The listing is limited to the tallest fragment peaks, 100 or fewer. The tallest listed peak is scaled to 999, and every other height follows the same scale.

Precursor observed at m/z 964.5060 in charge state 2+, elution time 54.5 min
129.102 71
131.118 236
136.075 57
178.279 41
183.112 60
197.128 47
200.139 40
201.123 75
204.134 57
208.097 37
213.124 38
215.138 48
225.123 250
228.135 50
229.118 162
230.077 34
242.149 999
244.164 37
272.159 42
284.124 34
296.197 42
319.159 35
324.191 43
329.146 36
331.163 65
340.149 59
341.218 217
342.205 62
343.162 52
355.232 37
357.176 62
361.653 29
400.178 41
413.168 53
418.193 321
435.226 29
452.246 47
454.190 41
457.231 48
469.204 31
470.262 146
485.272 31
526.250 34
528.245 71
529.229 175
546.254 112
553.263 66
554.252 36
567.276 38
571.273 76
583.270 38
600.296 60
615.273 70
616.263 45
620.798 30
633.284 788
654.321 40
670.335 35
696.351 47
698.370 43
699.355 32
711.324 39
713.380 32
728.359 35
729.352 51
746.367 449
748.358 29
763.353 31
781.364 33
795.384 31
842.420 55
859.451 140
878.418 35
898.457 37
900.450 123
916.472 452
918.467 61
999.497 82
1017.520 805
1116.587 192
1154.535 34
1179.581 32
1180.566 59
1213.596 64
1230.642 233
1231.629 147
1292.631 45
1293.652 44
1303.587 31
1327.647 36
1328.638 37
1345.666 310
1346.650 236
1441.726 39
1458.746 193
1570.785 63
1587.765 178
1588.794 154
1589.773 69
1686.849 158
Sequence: LQVELDNVTGLLSQSD(-h2o)SK
Conf.: 50%
Lower-ranked matches: LQVELDNVTGLLSQSDS(-h2o)K [35%]; LQVELDNVTGLLSQS(-h2o)DSK [5%]
Measured neutral mass: 1926.997 Da
Peak identities (first sequence): 129.10 is y1-H2O+, 183.11 is int. VT-H2O, 200.14 is int. QV-CO, 201.12 is int. VT, 225.12 is b2-NH3+, 228.14 is int. QV, 229.12 is int. VE, 230.08 is int. DN, 242.15 is b2+, 272.16 is int. TGL, 324.19 is b3-NH3+, 329.15 is int. DNV, 331.16 is y3+, 341.22 is b3+, 342.21 is int. VEL, 343.16 is int. LDN, 357.18 is int. QVE, 400.18 is y4-H2O+, 418.19 is y4+, 452.25 is b4-H2O+, 457.23 is int. VELD, 470.26 is b4+, 528.25 is y5-H2O+, 529.23 is y5-NH3+, 546.25 is y5+, 615.27 is y6-H2O+, 616.26 is y6-NH3+, 633.28 is y6+, 698.37 is b6+, 728.36 is y7-H2O+, 746.37 is y7+, 795.38 is b7-NH3+, 842.42 is y8-NH3+, 859.45 is y8+, 898.46 is y9-H2O+, 916.47 is y9+, 999.50 is y10-H2O+, 1017.52 is y10+, 1116.59 is y11+, 1213.60 is y12-NH3+, 1230.64 is y12+, 1327.65 is y13-H2O+, 1328.64 is y13-NH3+, 1345.67 is y13+, 1441.73 is y14-NH3+, 1458.75 is y14+, 1686.85 is y16+

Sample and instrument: The protease used was trypsin. MS/MS on Orbitrap Fusion Lumos, fragmentation by HCD.